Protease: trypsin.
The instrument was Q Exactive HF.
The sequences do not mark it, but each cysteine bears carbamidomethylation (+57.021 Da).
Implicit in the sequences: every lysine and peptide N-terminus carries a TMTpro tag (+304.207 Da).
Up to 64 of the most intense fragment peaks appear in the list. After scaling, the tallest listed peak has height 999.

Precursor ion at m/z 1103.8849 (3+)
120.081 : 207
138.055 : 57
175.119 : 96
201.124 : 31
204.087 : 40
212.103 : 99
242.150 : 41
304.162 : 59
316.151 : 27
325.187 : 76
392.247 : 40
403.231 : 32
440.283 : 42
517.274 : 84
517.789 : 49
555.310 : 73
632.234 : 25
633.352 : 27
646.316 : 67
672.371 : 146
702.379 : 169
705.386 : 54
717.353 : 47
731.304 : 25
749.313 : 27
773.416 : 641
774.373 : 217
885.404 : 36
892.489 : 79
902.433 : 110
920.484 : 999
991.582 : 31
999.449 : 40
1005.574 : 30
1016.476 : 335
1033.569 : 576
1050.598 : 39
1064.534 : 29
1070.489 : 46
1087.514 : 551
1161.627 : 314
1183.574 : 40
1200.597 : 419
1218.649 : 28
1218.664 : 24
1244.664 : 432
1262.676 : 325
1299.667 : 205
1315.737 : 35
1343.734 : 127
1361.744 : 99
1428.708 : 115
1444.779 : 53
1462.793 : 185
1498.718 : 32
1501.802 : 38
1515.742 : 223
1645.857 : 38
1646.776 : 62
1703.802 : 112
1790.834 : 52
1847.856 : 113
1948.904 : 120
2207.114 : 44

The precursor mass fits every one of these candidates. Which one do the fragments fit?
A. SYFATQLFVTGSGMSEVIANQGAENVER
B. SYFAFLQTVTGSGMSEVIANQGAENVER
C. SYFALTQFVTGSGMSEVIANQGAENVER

Answer: B

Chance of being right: 0.99
Marked peaks: 175.12 = y1, 304.16 = y2, 403.23 = y3, 517.27 = y4, 646.32 = y5, 717.35 = y6, 774.37 = y7, 902.43 = y8, 1016.48 = y9, 1087.51 = y10, 1200.60 = y11, 1299.67 = y12, 1428.71 = y13, 1515.74 = y14, 1646.78 = y15, 1703.80 = y16, 1790.83 = y17, 1847.86 = y18, 1948.90 = y19, 392.25 = b1, 555.31 = b2, 702.38 = b3, 773.42 = b4, 920.48 = b5, 1033.57 = b6, 1161.63 = b7, 1262.68 = b8, 1361.74 = b9, 1462.79 = b10, 885.40 = y8-17, 999.45 = y9-17, 1070.49 = y10-17, 1183.57 = y11-17, 1498.72 = y14-17, 1244.66 = b8-18, 1343.73 = b9-18, 1444.78 = b10-18, 1501.80 = b11-18, 1645.86 = b13-18, 892.49 = a5, 1005.57 = a6, 201.12 = int(TV), 242.15 = int(LQ), 316.15 = int(SEV), 120.08 = imm F